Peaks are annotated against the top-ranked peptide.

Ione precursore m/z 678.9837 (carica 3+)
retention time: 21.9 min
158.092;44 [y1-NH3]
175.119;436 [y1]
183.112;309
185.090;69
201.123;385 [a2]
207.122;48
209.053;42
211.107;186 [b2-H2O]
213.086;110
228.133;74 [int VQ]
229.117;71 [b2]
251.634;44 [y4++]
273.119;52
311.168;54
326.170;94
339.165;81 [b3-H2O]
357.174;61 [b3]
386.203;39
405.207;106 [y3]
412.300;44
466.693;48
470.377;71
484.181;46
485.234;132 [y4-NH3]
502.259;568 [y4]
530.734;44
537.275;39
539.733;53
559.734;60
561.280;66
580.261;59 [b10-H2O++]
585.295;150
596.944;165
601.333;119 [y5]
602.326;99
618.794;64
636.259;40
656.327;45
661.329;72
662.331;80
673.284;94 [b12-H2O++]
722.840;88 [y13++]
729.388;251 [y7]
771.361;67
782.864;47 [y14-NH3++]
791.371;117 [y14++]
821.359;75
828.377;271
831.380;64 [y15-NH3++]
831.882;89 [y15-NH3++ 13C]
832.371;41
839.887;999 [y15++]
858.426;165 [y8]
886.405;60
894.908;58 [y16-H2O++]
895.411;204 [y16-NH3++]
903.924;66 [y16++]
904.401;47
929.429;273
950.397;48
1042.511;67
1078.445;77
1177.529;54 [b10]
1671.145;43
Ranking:
  EVQPHRDEGEEGAVPTER - 99%
Elemental formula: C83H131N27O33
Calculated monoisotopic mass: 2033.9403 Da
Intensity explained: 60%
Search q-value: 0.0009
Protein match: TonB-dependent receptor (NITMOv2_1614, A0A0K2GAR6)
Taxon: Nitrospira moscoviensis
Neutral mass: 2033.929 Da
Specificity: one end was not made by the enzyme
Residues the ladder does not order: E1-V2, R6-E10, G12-A13, T16-E17

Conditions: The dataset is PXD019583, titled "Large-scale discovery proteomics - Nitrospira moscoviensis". Source species: Nitrospira moscoviensis. Recorded for this sample: run type: fraction series; strain: M-1; genome: NZ_CP011801.1; material: cells; medium: NOB mineral salts medium with nitrite; setting: membrane bioreactor, steady state; extract: soluble protein fraction, high pH reversed-phase fractionated; fraction: high pH fraction 1. The peptides result from digestion with trypsin. The experiment used Q Exactive as its mass spectrometer.